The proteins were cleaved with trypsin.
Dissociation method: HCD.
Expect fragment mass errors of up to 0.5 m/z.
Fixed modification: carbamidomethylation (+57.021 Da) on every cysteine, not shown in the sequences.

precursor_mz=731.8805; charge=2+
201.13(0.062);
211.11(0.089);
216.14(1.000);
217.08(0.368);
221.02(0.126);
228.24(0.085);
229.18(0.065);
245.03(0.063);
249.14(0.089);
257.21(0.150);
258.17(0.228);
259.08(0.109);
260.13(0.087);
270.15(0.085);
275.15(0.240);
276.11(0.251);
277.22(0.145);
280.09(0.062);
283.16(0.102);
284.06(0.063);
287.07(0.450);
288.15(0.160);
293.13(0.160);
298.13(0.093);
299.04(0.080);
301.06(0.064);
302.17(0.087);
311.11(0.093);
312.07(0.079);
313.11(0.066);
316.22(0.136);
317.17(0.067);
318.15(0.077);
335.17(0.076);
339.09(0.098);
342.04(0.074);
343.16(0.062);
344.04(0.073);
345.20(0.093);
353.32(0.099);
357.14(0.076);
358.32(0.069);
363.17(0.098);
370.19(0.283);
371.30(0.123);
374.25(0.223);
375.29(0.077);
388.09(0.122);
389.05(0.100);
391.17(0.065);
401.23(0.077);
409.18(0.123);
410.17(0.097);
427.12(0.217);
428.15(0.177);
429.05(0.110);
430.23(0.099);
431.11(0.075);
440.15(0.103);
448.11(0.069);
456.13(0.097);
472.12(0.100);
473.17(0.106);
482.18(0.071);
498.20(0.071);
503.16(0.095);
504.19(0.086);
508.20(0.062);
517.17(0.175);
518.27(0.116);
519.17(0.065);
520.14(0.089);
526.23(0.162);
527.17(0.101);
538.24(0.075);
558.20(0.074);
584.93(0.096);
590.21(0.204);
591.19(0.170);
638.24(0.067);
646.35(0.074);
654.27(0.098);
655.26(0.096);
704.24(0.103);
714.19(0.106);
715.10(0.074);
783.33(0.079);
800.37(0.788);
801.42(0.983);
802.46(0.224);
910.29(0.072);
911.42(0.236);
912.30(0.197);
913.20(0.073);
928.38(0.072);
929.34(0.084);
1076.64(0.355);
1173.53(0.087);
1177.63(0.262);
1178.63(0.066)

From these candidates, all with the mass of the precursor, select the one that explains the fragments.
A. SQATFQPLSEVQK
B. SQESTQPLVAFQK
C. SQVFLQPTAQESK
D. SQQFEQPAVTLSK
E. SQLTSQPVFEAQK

A

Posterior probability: 0.99
Fragment assignments: b2 at 216.14 | y2-H2O at 257.21 | b3-NH3 at 270.15 | y2 at 275.15 | b3 at 287.07 | y3-NH3 at 357.14 | b4-H2O at 370.19 | y3 at 374.25 | y3 iso1 at 375.29 | b4 at 388.09 | y4 at 503.16 | b5-H2O at 517.17 | y9++ at 538.24 | y5 at 590.21 | b6-NH3 at 646.35 | y7-NH3 at 783.33 | y7 at 800.37 | y8-NH3 at 911.42 | y8 at 928.38